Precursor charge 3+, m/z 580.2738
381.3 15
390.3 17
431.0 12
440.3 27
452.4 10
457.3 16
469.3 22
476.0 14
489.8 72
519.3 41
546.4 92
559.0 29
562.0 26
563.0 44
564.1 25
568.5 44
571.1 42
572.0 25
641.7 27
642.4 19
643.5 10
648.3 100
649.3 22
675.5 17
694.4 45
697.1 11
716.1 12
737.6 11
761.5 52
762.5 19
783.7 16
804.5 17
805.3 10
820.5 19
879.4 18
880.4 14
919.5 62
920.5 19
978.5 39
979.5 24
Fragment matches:
y3 +QSR 390.3
y4 +E 519.3
y5 +E 648.3
y6 +L 761.5
y6++ 381.3
y7++ +V 431.0
y9++ +QM[+15.9949] 568.5
b4 457.3
b7 +FQM[+15.9949] 879.4
b7++ 440.3
b8 +V 978.5
b8++ 489.8
b9++ +L 546.4
b11++ +EE 675.5
y5 isotope 649.3
y6 isotope 762.5
b8 isotope 979.5
Candidate sequences:
  AQEQFQM[+15.9949]VLEEQSR | 99%
Monoisotopic mass: 1737.7992 Da; Mass error: +0.2 ppm; Share of listed intensity explained: 54%; Bonds covered: 7 of 13; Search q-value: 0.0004; Measured neutral mass: 1737.800 Da; Order not fixed by the main ion series: A1-Q4, Q6-M7, Q12-R14

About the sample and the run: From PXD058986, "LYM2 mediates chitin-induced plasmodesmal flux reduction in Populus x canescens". The material is from Populus tremula x Populus alba. The protein sample was treated with trypsin for digestion. Acquisition was done on LTQ Orbitrap Velos. Expect fragment mass errors of up to 0.5 m/z.